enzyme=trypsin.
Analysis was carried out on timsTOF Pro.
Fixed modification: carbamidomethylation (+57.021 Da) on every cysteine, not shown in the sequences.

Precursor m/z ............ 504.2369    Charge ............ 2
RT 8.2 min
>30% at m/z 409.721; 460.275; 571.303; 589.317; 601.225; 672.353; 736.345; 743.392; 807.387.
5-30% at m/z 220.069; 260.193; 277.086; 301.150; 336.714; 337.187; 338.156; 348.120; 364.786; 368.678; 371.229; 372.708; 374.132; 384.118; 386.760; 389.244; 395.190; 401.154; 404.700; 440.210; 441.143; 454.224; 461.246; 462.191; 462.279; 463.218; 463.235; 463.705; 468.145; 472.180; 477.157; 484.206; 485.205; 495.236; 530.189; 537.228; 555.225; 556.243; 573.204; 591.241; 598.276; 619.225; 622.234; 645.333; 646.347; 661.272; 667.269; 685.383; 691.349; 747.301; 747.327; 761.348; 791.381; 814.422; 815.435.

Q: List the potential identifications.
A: EAAM(+15.99)EAEIK (99%)

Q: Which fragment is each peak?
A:
260.193 → y2
277.086 → int(M(+15.99)E)
348.120 → int(AM(+15.99)E)
368.678 → y6 2+
371.229 → y3-H2O
389.244 → y3
395.190 → y7-H2O 2+
401.154 → b4-H2O
460.275 → y4
495.236 → parent-H2O 2+
530.189 → b5-H2O
571.303 → y5-H2O
589.317 → y5
591.241 → a6
601.225 → b6-H2O
619.225 → b6
672.353 → y6-CH4SO
736.345 → y6
743.392 → y7-CH4SO
807.387 → y7
814.422 → y8-CH4SO

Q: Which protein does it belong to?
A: Transcription elongation regulator 1 (TCERG1, A0A3Q1NC33), residues 660 to 668.

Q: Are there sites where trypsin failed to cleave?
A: Zero.